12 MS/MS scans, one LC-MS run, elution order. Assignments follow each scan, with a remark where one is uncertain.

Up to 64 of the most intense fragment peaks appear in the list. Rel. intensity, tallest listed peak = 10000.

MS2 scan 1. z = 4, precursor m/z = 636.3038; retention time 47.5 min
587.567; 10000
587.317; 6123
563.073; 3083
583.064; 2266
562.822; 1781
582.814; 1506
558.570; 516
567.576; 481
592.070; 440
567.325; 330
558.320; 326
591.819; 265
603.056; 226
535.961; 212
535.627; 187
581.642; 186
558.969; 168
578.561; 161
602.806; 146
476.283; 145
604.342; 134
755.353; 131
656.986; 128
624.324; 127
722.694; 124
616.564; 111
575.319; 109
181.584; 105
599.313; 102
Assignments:
y_4: 476.28
y_5 +Q: 604.34
b_7 3+: 535.63
y_5-NH3: 587.32
y_8-H3PO4 2+: 599.31
b_6-H3PO4 2+: 575.32
b_7 3+ isotope: 535.96
First choice: (+229.16)-NYS(+79.97)ESK(+229.16)K(+229.16)S(+79.97)S(+79.97)QTISR
Match probability: 40%
Could also be: (+229.16)-NYSES(+79.97)K(+229.16)K(+229.16)S(+79.97)S(+79.97)QTISR (25%); none of these (35%)
Positional isomers that this scan does not fully resolve.
Measured neutral mass: 2541.186 Da

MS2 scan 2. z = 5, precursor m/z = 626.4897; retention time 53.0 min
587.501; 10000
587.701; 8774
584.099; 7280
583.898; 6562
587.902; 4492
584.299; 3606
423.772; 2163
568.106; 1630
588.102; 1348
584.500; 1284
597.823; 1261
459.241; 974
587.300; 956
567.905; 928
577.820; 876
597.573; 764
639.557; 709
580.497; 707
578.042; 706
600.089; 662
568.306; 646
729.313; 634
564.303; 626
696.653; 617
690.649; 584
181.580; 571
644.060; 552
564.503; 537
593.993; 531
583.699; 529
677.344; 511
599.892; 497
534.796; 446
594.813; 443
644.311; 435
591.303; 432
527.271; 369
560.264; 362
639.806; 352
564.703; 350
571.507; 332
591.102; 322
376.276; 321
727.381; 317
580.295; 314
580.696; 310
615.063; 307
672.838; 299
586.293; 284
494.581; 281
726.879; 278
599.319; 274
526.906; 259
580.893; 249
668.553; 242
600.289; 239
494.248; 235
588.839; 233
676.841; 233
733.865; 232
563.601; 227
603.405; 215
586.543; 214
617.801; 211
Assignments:
y_1 +K(+229.16): 376.28
y_3 +LN: 603.41
y_5 2+ +SR: 423.77
y_10 3+: 526.91
b_2 +(+229.16)-ND: 459.24
b_5 2+ +HK(+229.16)D: 534.80
b_6 2+ +E: 599.32
y_8-H3PO4 2+: 588.84
b_8-H3PO4 2+: 677.34
b_9-H3PO4 2+: 726.88
a_3: 568.31
b_9-H3PO4 2+ isotope: 727.38
First choice: (+229.16)-NDHK(+229.16)DESS(+79.97)VHS(+79.97)FNS(+79.97)SRLNK(+229.16)
Match probability: 35%
Could also be: (+229.16)-NDHK(+229.16)DES(+79.97)SVHS(+79.97)FNS(+79.97)SRLNK(+229.16) (25%); (+229.16)-NDHK(+229.16)DESS(+79.97)VHS(+79.97)FNSS(+79.97)RLNK(+229.16) (10%); (+229.16)-NDHK(+229.16)DES(+79.97)SVHS(+79.97)FNSS(+79.97)RLNK(+229.16) (10%); none of these (20%)
Positional isomers that this scan does not fully resolve.
Protein: Polyadenylate-binding protein-interacting protein 1, putative (PF3D7_1107300, Q8IIS9)
Measured neutral mass: 3127.412 Da

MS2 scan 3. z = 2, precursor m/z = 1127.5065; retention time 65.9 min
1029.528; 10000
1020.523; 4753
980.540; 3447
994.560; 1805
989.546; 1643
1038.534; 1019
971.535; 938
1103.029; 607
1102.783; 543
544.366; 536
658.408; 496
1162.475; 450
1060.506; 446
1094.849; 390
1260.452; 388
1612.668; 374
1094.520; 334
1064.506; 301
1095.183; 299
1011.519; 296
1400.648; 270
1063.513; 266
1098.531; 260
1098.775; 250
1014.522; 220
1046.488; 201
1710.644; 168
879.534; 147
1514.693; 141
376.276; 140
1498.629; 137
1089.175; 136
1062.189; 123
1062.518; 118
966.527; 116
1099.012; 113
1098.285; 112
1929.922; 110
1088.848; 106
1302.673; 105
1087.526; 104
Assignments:
y_1 +K(+229.16): 376.28
y_3 +PA: 544.37
y_4 +N: 658.41
y_8: 1260.45
b_3 +(+229.16)-YEK(+229.16): 879.53
b_4 +D: 994.56
b_9: 1710.64
y_8-H3PO4: 1162.48
b_8-H3PO4: 1498.63
b_9-H3PO4: 1612.67
First choice: (+229.16)-YEK(+229.16)DS(+79.97)S(+79.97)S(+79.97)TNPAK(+229.16)
Match probability: 30%
Could also be: (+229.16)-YEK(+229.16)DS(+79.97)SS(+79.97)T(+79.97)NPAK(+229.16) (20%); (+229.16)-YEK(+229.16)DS(+79.97)S(+79.97)ST(+79.97)NPAK(+229.16) (20%); (+229.16)-YEK(+229.16)DSS(+79.97)S(+79.97)T(+79.97)NPAK(+229.16) (15%)
Positional isomers that this scan does not fully resolve.
Protein: Adenylyl cyclase beta (PF3D7_0802600, C0H4R1)
Measured neutral mass: 2252.998 Da

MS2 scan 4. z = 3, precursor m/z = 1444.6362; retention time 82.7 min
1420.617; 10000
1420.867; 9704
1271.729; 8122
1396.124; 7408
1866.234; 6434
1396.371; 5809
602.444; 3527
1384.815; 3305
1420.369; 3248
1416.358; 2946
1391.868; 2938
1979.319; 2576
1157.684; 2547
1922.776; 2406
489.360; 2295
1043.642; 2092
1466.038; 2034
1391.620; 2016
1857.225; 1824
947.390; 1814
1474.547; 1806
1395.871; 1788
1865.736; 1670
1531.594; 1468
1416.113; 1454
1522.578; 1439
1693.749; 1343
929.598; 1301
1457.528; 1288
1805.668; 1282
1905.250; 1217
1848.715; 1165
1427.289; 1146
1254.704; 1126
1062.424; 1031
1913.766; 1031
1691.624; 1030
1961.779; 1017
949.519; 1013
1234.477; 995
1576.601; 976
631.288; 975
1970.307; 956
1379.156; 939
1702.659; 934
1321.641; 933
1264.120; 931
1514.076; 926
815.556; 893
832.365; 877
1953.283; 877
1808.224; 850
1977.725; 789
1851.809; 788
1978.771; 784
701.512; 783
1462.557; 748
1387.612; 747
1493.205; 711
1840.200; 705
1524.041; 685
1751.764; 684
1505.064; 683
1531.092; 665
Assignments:
y_2 +IK(+229.16): 489.36
y_3 +I: 602.44
y_4 +V: 701.51
y_5 +N: 815.56
y_6 +N: 929.60
y_7 +N: 1043.64
y_8 +N: 1157.68
y_9 +N: 1271.73
y_10 +I: 1384.82
y_15 2+: 949.52
y_21 2+: 1264.12
b_4: 631.29
b_6 +SN: 832.37
b_7 +D: 947.39
b_8 +N(+0.98): 1062.42
b_10 +GD: 1234.48
b_12 +NN: 1462.56
b_13 +N: 1576.60
b_14 +D: 1691.62
b_15 +N: 1805.67
b_17 +GD: 1977.73
y_9-NH3: 1254.70
First choice: (+229.16)-DNGDSNDN(+0.98)GDNNNDNGDNNDNGDNNIINNNNNVIIK(+229.16)
Match probability: 95%
Theoretical neutral mass: 4330.8833 Da
Protein: Dipeptidyl peptidase 1 (PF3D7_0404700, Q8I1Y2)
Measured neutral mass: 4330.887 Da
Order not fixed by the main ion series: D1-D4, S5-N6, G9-D10, G16-D17, N18-N21, G22-I26, I35-K36

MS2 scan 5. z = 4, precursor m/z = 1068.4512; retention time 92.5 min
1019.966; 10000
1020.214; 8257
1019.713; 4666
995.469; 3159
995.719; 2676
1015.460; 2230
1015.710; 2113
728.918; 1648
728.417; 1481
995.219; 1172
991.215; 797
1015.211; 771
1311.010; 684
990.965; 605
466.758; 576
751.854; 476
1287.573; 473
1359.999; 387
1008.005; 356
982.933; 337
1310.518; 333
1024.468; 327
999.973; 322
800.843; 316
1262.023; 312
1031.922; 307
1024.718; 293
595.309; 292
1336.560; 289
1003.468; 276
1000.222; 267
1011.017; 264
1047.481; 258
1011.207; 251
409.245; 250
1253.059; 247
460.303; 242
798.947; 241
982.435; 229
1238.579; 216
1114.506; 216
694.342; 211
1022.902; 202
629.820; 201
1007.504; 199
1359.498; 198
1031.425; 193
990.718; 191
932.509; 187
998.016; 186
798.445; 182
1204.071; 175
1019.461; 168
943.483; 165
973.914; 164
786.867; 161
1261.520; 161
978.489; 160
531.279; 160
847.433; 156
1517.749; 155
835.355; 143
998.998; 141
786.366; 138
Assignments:
y_4 2+: 460.30
y_8 2+: 728.42
y_10 2+ +AS(+79.97): 847.43
b_3 2+ +(+229.16)-DK(+229.16)D: 409.25
b_4 +D: 932.51
b_4 2+: 466.76
b_5 2+ +E: 531.28
b_6 2+ +Q: 595.31
b_9 2+ +S(+79.97)ED: 800.84
b_12 2+ +S(+79.97)NY: 1022.90
y_10-H3PO4 2+: 798.45
y_13-H3PO4 2+: 1007.50
y_13-H2O 2+: 1047.48
b_7-H3PO4 2+: 629.82
b_8-H3PO4 2+: 694.34
b_9-H3PO4 2+: 751.85
b_10-H3PO4 2+: 835.36
b_12-H3PO4 2+: 973.91
b_13-H3PO4 2+: 1031.43
b_18-H3PO4 2+: 1359.50
y_8 2+ isotope: 728.92
y_10-H3PO4 2+ isotope: 798.95
y_13-H3PO4 2+ isotope: 1008.01
b_13-H3PO4 2+ isotope: 1031.92
b_18-H3PO4 2+ isotope: 1360.00
First choice: (+229.16)-DK(+229.16)DDEQS(+79.97)EDS(+79.97)NYDEC(+57.02)EAS(+79.97)PYFEGEK(+229.16)K(+229.16)
Match probability: 85%
Could also be: none of these (15%)
Theoretical neutral mass: 4269.7711 Da
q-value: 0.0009
Protein: EF-hand calcium-binding domain-containing protein, putative (PF3D7_1025000, Q8IJF4)
Measured neutral mass: 4269.776 Da
Order not fixed by the main ion series: D1-D3, S7-D9, S10-Y12, D13-E16, A17-S18, P19-E22, G23-K26

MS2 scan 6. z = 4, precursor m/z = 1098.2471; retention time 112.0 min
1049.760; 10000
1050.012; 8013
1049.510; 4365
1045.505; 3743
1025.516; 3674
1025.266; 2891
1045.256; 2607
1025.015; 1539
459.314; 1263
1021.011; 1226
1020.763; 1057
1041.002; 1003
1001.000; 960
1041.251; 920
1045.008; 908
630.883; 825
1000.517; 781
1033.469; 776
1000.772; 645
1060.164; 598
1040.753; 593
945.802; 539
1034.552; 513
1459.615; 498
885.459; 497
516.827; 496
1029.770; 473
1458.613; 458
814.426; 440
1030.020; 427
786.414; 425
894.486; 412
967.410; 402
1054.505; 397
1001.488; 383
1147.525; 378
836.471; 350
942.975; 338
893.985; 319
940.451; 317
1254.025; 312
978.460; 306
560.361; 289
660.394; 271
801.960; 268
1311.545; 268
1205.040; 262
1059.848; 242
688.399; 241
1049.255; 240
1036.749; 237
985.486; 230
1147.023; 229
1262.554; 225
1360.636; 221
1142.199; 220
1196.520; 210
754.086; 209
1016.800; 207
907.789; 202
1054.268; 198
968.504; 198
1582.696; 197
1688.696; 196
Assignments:
y_3 +PSK(+229.16): 560.36
y_4 2+ +K(+229.16): 459.31
y_5 2+ +D: 516.83
y_7 2+ +LD: 630.88
y_8 2+ +D: 688.40
y_10 2+ +NI: 801.96
y_11 2+ +S(+79.97): 885.46
y_12 2+ +D: 942.98
y_14 3+ +K(+229.16)D: 786.41
b_6: 967.41
b_10: 1458.61
y_11-H3PO4 2+: 836.47
y_12-H3PO4 2+: 893.99
b_7-H3PO4: 968.50
b_10-H3PO4: 1360.64
b_15-H3PO4 2+: 1147.02
y_12-H3PO4 2+ isotope: 894.49
b_15-H3PO4 2+ isotope: 1147.53
b_10 isotope: 1459.62
First choice: (+229.16)-INNNS(+79.97)DVYNDNS(+79.97)IT(+79.97)K(+229.16)DDS(+79.97)NIDLDDK(+229.16)PSK(+229.16)
Match probability: 80%
Could also be: none of these (20%)
Measured neutral mass: 4388.959 Da

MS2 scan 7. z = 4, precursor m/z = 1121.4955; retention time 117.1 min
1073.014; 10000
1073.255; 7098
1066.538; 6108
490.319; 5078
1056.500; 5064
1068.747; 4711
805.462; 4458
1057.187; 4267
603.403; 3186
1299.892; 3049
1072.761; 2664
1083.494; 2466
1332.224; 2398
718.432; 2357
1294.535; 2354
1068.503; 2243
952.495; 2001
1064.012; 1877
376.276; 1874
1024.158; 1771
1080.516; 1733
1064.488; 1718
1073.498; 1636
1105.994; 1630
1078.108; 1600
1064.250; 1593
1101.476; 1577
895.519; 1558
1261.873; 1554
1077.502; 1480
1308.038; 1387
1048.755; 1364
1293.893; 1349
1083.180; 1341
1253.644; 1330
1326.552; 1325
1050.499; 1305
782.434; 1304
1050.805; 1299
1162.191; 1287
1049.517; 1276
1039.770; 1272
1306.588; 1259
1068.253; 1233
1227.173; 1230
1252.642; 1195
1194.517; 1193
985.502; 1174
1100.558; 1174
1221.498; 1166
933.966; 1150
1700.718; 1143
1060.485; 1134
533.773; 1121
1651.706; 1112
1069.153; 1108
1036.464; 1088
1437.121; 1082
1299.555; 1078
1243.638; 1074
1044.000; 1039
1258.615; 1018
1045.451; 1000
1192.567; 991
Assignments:
y_1 +K(+229.16): 376.28
y_2 +N: 490.32
y_3 +I: 603.40
y_4 +D: 718.43
y_5 +S: 805.46
y_6 +M(+15.99): 952.50
y_7 +N: 1066.54
y_7 2+: 533.77
y_9 +SV: 1252.64
b_5: 782.43
b_6 +L: 895.52
b_9 +T(+79.97)DD: 1306.59
b_20 2+: 1437.12
y_7-NH3: 1049.52
b_25-NH3 2+: 1700.72
y_9 isotope: 1253.64
First choice: (+229.16)-NHSTILT(+79.97)DDNT(+79.97)S(+79.97)DDK(+229.16)GAELFNEDSVNM(+15.99)SDINK(+229.16)
Match probability: 75%
Could also be: none of these (25%)
Measured neutral mass: 4481.953 Da

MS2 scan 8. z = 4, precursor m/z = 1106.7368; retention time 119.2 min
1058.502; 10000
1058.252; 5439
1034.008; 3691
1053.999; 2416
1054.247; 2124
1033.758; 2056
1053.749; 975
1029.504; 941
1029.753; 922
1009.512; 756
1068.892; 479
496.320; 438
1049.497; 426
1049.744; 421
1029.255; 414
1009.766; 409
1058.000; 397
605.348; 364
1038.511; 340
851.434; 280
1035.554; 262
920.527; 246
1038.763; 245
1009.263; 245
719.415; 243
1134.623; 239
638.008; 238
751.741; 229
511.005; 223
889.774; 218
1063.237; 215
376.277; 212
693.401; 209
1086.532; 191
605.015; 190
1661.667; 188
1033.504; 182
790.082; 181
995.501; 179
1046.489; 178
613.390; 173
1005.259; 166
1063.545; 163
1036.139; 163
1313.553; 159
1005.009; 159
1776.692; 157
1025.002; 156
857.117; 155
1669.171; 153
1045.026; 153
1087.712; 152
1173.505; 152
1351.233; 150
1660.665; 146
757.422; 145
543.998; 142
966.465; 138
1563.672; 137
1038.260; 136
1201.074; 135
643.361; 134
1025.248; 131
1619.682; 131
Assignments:
y_1 +K(+229.16): 376.28
y_5 2+: 496.32
b_4: 613.39
b_8: 1173.51
b_12: 1660.67
y_11-NH3 2+: 1005.01
b_12 isotope: 1661.67
First choice: (+229.16)-NGVIYS(+79.97)DDEENDDS(+79.97)DDLLDS(+79.97)DK(+229.16)S(+79.97)ISNGK(+229.16)K(+229.16)
Match probability: 25%
Could also be: (+229.16)-NGVIY(+79.97)SDDEENDDS(+79.97)DDLLDS(+79.97)DK(+229.16)S(+79.97)ISNGK(+229.16)K(+229.16) (15%); none of these (60%)
Positional isomers that this scan does not fully resolve.
Measured neutral mass: 4422.918 Da

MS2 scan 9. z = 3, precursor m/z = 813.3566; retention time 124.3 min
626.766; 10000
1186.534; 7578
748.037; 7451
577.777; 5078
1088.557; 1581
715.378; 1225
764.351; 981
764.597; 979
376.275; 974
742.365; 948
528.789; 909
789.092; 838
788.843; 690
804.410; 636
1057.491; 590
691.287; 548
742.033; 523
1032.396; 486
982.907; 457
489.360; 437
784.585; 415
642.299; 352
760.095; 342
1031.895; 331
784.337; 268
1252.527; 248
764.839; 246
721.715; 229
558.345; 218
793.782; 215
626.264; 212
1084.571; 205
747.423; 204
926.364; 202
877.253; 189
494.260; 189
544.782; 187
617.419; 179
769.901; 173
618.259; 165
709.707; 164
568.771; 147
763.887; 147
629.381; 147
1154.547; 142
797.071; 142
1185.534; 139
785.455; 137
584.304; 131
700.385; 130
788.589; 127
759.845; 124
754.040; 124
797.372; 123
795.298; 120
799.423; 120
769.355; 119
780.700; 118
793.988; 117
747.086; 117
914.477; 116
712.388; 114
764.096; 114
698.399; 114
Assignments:
y_1 +K(+229.16): 376.28
y_2 +L: 489.36
y_3 +Q: 617.42
y_8: 1252.53
y_8 2+: 626.77
y_9 2+ +E: 691.29
b_3 +(+229.16)-SIQ: 558.35
b_4 +A: 629.38
b_7 +S(+79.97)NF: 1057.49
b_8 +E: 1186.53
y_4-NH3: 747.42
y_8-H3PO4: 1154.55
y_8-H3PO4 2+: 577.78
y_9-H3PO4 2+: 642.30
b_5-H3PO4: 698.40
b_8-H3PO4: 1088.56
precursor-H3PO4 3+: 780.70
First choice: (+229.16)-SIQAS(+79.97)NFEPS(+79.97)GS(+79.97)M(+15.99)QLK(+229.16)
Match probability: 98%
Theoretical neutral mass: 2437.0445 Da
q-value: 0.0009
Protein: Inner membrane complex protein 1c, putative (PF3D7_1003600, Q8IK01)
Measured neutral mass: 2437.048 Da
Order not fixed by the main ion series: S1-Q3, S5-F7, P9-M13

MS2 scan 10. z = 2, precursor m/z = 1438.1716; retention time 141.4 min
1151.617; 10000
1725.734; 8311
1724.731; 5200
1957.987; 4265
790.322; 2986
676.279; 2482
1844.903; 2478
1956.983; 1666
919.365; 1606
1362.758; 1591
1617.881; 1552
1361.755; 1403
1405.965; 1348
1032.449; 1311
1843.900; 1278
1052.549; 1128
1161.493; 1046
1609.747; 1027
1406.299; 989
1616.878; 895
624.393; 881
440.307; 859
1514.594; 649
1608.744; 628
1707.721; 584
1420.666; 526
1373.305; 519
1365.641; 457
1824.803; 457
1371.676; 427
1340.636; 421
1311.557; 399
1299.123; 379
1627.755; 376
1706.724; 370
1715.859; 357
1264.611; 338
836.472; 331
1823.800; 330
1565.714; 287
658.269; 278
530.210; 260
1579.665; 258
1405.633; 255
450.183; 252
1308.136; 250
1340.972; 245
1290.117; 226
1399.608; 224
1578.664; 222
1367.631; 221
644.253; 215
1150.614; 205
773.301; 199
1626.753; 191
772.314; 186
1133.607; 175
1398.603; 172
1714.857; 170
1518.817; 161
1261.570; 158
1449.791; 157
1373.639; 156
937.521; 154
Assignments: none
First choice: no confident match
Measured neutral mass: 2874.329 Da

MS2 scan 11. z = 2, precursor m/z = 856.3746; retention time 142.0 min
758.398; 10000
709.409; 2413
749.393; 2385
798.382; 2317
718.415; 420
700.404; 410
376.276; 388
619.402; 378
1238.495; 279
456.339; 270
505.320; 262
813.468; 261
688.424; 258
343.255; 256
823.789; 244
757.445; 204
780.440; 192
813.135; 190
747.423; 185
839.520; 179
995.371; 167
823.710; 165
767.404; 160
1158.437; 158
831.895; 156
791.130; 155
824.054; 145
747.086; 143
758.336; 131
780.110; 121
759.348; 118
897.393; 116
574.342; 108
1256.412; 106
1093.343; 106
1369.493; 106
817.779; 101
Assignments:
y_1 +K(+229.16): 376.28
y_2 +E: 505.32
y_4 +SS(+79.97): 759.35
y_6 +S(+79.97)S(+79.97): 1093.34
y_7 +Y: 1256.41
y_8 +L: 1369.49
b_1 +(+229.16)-L: 343.26
b_2 +L: 456.34
b_3 +Y: 619.40
y_3-H3PO4: 574.34
y_6-H3PO4: 995.37
y_7-H3PO4: 1158.44
b_4-H3PO4: 688.42
b_8-H3PO4: 1238.50
First choice: (+229.16)-LLYS(+79.97)S(+79.97)SS(+79.97)EK(+229.16)
Match probability: 60%
Could also be: (+229.16)-LLYS(+79.97)S(+79.97)S(+79.97)SEK(+229.16) (20%); (+229.16)-LLYS(+79.97)SS(+79.97)S(+79.97)EK(+229.16) (5%); none of these (15%)
Positional isomers that this scan does not fully resolve.
Protein: Uncharacterized protein (PF3D7_1114900, Q8IIL3)
Measured neutral mass: 1710.735 Da

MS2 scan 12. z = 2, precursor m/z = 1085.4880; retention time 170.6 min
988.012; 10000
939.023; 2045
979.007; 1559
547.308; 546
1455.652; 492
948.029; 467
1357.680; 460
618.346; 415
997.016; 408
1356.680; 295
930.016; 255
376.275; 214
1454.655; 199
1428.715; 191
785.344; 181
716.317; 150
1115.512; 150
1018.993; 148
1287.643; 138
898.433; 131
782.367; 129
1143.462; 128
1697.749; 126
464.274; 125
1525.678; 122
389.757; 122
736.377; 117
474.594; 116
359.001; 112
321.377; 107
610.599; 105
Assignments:
y_1 +K(+229.16): 376.28
y_8: 1287.64
y_9 +S(+79.97): 1454.66
y_10 +A: 1525.68
b_2 +(+229.16)-SF: 464.27
b_4 +T(+79.97)A: 716.32
b_7 +S(+79.97)LF: 1143.46
y_9-H3PO4: 1356.68
b_3-H3PO4: 547.31
b_4-H3PO4: 618.35
b_5-H3PO4: 785.34
b_6-H3PO4: 898.43
y_9-H3PO4 isotope: 1357.68
First choice: (+229.16)-SFT(+79.97)AS(+79.97)LFS(+79.97)NIQEK(+229.16)
Match probability: 55%
Could also be: (+229.16)-S(+79.97)FTAS(+79.97)LFS(+79.97)NIQEK(+229.16) (35%)
Positional isomers that this scan does not fully resolve.
Protein: Protein phosphatase PPM12, putative (PF3D7_0704800, Q8IC22)
Measured neutral mass: 2168.961 Da

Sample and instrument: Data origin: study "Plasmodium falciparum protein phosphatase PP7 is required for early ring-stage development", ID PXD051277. Biological source: Plasmodium falciparum 3D7. Conditions of this sample: strain: 3D7 DiCre PP7-HA:loxP; material: schizonts (saponin-lysed parasite pellet); medium: RPMI 1640 with Albumax II in human erythrocytes; extract: SMOAC phosphopeptide enrichment, basic reversed-phase fractionation; tmt channels: vehicle (DMSO) vs rapamycin-induced PP7 disruption, 5 each; fraction: fraction 4. The peptides come from proteins digested with trypsin. The fragmentation method was CID, and the measurements were made on Orbitrap Eclipse.